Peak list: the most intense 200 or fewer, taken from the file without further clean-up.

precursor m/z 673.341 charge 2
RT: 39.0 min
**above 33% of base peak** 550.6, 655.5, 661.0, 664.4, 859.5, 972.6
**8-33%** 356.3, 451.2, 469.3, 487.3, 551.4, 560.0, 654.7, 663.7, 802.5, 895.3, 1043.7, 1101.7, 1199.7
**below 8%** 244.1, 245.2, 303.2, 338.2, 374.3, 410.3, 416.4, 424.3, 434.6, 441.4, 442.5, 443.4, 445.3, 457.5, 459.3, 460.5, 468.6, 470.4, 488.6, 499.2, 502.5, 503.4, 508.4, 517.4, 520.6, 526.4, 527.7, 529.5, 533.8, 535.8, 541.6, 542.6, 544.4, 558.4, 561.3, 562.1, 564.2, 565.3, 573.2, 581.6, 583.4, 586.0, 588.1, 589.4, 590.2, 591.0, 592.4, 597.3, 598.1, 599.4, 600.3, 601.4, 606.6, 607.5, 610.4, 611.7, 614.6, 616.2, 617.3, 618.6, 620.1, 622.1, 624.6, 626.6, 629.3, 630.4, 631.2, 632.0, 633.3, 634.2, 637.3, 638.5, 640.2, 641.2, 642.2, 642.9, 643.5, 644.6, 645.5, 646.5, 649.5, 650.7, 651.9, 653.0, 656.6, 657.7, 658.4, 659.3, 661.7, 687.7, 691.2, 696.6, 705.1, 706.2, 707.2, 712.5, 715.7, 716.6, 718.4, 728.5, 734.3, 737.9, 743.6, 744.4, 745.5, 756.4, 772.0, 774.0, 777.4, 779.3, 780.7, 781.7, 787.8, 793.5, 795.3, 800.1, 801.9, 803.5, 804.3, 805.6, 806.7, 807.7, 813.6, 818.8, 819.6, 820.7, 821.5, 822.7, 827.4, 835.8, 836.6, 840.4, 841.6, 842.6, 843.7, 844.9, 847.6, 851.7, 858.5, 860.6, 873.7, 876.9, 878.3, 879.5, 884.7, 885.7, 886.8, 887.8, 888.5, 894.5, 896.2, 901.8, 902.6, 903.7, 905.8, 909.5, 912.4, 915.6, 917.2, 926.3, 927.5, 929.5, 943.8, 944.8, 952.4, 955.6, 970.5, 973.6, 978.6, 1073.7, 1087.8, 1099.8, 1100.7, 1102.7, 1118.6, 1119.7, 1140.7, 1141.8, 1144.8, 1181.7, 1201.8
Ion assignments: no assignments
Peptide call: no reliable match

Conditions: The material is from Homo sapiens. The sample: strain: HEK293T; material: cells; treatment: bait: MALAT1-targeting guide RNA; method: CARPID proximity labelling, LC-MS/MS. Protein cleavage by trypsin. Low-resolution MS/MS; allow 0.5 m/z on fragment masses.